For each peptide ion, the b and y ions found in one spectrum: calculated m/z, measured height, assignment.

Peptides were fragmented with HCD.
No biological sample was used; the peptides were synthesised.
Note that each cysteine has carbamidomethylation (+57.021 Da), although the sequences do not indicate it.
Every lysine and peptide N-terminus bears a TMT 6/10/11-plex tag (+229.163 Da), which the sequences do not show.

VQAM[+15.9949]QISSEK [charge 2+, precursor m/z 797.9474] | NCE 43
329.2386 : 100.0 b1, 376.2757 : 62.0 y1,
457.2972 : 91.0 b2, 505.3183 : 23.0 y2,
528.3343 : 51.0 b3, 592.3503 : 35.0 y3,
675.3697 : 4.0 b4, 679.3824 : 59.0 y4,
792.4664 : 21.0 y5, 803.4283 : 5.0 b5,
916.5123 : 2.0 b6, 920.5250 : 13.0 y6,
1003.5444 : 16.0 b7

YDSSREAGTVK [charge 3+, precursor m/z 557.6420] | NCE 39
376.2757 : 19.0 y1, 419.7165 : 12.0 b5++,
475.3441 : 9.0 y2, 484.2378 : 5.0 b6++,
495.3007 : 2.0 y7++, 508.2605 : 66.0 b2,
519.7563 : 2.0 b7++, 538.8167 : 2.0 y8++,
576.3918 : 5.0 y3, 582.3327 : 100.0 y9++,
595.2925 : 6.0 b3, 598.7909 : 3.0 b9++,
633.4133 : 16.0 y4, 648.3251 : 4.0 b10++,
682.3245 : 4.0 b4, 704.4504 : 11.0 y5,
833.4930 : 8.0 y6

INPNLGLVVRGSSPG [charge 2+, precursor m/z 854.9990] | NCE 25
173.0921 : 19.0 y2, 260.1241 : 6.0 y3,
343.2543 : 100.0 b1, 457.2972 : 88.0 b2,
560.2787 : 6.0 y6, 626.8541 : 6.0 y13++,
653.4139 : 40.0 b10++, 668.3929 : 11.0 b4,
683.8755 : 5.0 y14++, 725.4406 : 18.0 b12++,
758.4155 : 8.0 y8, 768.9566 : 81.0 b13++,
781.4769 : 24.0 b5, 817.4830 : 8.0 b14++,
838.4984 : 6.0 b6, 871.4996 : 5.0 y9,
928.5211 : 22.0 y10, 951.5825 : 8.0 b7,
1050.6509 : 10.0 b8, 1149.7194 : 10.0 b9,
1155.6481 : 8.0 y12, 1252.7008 : 62.0 y13,
1366.7438 : 71.0 y14